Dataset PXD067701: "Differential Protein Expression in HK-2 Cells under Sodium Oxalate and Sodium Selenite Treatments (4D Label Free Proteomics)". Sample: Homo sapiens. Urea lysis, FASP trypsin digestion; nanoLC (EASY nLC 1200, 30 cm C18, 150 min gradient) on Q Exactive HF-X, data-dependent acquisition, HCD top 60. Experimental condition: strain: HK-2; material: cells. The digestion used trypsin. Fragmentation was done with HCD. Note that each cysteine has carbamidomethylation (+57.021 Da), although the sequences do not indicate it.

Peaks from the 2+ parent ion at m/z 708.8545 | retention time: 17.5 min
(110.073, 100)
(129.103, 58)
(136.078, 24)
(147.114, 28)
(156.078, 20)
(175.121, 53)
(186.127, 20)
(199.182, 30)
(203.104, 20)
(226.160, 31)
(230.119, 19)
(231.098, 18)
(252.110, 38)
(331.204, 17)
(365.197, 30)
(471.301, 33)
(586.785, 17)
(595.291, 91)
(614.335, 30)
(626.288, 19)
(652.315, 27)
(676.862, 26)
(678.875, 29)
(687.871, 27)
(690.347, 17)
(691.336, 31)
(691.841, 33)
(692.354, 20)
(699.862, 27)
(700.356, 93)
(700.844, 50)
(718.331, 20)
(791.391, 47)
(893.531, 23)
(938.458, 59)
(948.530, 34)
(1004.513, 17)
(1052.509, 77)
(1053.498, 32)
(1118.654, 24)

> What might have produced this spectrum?
1. INHNFSQQCLR (secure, 99%)

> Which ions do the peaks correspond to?
y(1) 175.121, y(6) 791.391, y(7) 938.458, y(8) 1052.509, y(9) 2+ 595.291, y(10) 2+ 652.315, b(3) 365.197, imm H 110.073

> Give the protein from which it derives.
Eukaryotic translation initiation factor 3 subunit D (EIF3D, O15371), residues 319 to 329.

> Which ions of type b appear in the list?
b3.

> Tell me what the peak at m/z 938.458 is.
The ion y(7) gives the peak at m/z 938.458; it corresponds to the last 7 residues (FSQQCLR), charge 1+.

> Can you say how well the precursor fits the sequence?
The error is +15.3 ppm relative to the theoretical m/z of 708.8437.